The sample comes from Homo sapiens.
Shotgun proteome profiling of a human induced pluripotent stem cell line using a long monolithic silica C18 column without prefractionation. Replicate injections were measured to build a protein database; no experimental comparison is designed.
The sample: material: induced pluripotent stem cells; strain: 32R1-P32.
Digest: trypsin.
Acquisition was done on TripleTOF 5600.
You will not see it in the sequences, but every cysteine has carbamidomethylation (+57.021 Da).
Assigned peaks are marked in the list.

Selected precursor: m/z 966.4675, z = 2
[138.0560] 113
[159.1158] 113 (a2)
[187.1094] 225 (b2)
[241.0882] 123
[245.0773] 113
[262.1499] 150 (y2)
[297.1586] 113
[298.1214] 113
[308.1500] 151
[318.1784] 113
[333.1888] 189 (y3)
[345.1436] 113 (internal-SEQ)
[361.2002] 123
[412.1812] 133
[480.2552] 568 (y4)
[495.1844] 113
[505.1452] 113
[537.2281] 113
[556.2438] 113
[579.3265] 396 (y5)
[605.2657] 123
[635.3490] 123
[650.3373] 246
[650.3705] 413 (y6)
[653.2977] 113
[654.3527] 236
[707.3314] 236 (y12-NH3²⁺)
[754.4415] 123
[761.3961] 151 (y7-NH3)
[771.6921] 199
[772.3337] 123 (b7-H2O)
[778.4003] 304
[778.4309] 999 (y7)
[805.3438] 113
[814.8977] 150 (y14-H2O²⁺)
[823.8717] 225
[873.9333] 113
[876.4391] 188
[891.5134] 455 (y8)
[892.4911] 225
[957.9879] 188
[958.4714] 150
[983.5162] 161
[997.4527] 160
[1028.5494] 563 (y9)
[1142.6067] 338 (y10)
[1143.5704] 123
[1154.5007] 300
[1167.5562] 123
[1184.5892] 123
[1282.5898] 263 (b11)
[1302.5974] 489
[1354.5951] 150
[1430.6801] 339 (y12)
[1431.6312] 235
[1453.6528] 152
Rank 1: SVVSEQCNHLQAVFASR
Certainty: 99%
Monoisotopic mass: 1930.9319 Da
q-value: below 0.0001
Protein: Glypican-4 (GPC4, O75487)
Protein's organism: Homo sapiens
Observed mass: 1930.920 Da
Stretches of unproven order: S1-V2, V3-E5, Q6-C7, S16-R17